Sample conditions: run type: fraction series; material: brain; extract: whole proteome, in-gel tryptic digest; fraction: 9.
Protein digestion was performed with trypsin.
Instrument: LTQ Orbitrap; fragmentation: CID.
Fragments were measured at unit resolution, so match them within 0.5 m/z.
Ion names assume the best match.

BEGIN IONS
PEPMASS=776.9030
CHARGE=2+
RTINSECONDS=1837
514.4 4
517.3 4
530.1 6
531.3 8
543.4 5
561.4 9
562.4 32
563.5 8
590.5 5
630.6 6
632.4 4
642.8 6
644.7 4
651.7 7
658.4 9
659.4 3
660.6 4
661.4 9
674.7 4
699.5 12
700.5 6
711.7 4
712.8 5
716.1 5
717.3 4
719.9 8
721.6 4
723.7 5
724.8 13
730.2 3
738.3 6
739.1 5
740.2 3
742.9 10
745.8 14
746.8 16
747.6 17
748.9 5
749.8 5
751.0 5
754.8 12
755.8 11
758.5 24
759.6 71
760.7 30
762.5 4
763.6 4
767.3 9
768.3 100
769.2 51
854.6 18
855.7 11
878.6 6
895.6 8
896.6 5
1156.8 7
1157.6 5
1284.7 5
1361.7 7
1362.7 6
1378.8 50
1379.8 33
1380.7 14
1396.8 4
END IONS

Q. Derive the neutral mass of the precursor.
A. The expression (m/z − 1.00728) × 2 evaluates to 1551.791 Da.

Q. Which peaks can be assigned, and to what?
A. 561.4: y5+, 658.4: y6+ +P, 854.6: y8+ +PV, 699.5: b5+, 895.6: b7+ +PV, 1378.8: b12+, 1156.8: y10-NH3+, 1284.7: y11-NH3+, 878.6: b7-NH3+, 1361.7: b12-NH3+, 768.3: prec-H2O++, 659.4: y6+ isotope, 700.5: b5+ isotope, 855.7: y8+ isotope, 896.6: b7+ isotope, 1157.6: y10-NH3+ isotope, 1362.7: b12-NH3+ isotope, 1379.8: b12+ isotope

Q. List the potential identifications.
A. NHQYRPVPTLGDR
Reliability: 99%

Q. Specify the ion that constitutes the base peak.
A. m/z 768.3 is due to prec-H2O++, that is, the whole peptide after loss of water.

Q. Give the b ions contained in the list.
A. b5, b7 and b12.

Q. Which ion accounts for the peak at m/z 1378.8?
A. m/z 1378.8 is due to b12+, that is, the first 12 residues (NHQYRPVPTLGD), charge 1+.

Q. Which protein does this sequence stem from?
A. Glycoprotein m6b (Gpm6b, A2AEG6), residues 41 to 53.